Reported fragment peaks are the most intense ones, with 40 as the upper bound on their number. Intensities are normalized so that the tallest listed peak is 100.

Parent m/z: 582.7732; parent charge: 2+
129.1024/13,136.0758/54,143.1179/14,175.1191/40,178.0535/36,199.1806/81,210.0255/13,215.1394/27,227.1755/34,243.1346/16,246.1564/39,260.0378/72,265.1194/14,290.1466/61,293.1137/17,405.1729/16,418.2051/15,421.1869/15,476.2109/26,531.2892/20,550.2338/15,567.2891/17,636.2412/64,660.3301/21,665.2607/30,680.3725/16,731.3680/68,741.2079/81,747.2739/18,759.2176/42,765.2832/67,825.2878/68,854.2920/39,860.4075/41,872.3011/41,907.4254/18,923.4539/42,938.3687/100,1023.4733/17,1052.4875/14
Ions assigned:
938.3687: y7
199.1806: a2
825.2878: y6
227.1755: b2
665.2607: y5
421.1869: y3
550.2338: y4
129.1024: y1-18
Top candidate: LILC(cam)DEC(cam)NK - 0.99
Mass error: +0.3 ppm | Matched intensity: 25% | Species: Mus musculus | Residues whose order the peaks leave open: C7-K9

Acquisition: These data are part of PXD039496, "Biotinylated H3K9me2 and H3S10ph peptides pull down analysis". Taxon: Mus musculus. Recorded for this sample: strain: EGFP-SSC cell line; material: spermatogonial stem cell lysate; treatment: H3K9me2 peptide bait; time: 48 h differentiation co-culture; extract: biotin-streptavidin peptide pull-down, on-bead digest. Digest: trypsin. Spectra were acquired on Orbitrap Fusion Lumos. These are deconvoluted peaks, so an ion of higher charge, the precursor included, can appear at its 1+ m/z.